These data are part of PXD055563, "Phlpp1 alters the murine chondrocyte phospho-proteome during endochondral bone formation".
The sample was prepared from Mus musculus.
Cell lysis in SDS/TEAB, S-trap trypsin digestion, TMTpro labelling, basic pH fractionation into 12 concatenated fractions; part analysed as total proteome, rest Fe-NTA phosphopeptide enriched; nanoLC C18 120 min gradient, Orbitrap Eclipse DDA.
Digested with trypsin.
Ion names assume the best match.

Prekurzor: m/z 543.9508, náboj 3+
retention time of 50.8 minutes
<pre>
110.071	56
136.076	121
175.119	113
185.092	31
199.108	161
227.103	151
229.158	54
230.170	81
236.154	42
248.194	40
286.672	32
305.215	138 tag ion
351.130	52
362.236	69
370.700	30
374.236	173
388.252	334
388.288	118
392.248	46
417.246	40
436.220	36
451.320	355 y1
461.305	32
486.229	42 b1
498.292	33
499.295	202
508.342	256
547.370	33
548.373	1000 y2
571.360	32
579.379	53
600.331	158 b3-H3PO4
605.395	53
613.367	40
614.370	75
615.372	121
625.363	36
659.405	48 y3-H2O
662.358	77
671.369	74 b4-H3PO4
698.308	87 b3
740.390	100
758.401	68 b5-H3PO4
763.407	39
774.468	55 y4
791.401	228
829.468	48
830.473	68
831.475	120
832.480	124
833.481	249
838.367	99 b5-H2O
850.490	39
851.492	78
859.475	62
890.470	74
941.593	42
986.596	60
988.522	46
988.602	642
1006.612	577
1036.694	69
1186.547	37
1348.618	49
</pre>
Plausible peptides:
1) (tmtpro)-T(ph)PDASPEPK(tmtpro) [99%]
Modified residues: a TMTpro tag on the N-terminus, phosphorylation on T1 and a TMTpro tag on K9
Formula: C56[13C]14H115N12[15N]4O25P
Precursor mass error: -0.1 ppm
Bonds covered: 5 of 8
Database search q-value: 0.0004
Protein match: 26S proteasome non-ATPase regulatory subunit 1 (Psmd1, Q3TXS7)
Residues: 311-319
Organism: Mus musculus
Neutral mass: 1628.831 Da
Residues whose order the peaks leave open: P2-D3, A4-S5, P6-E7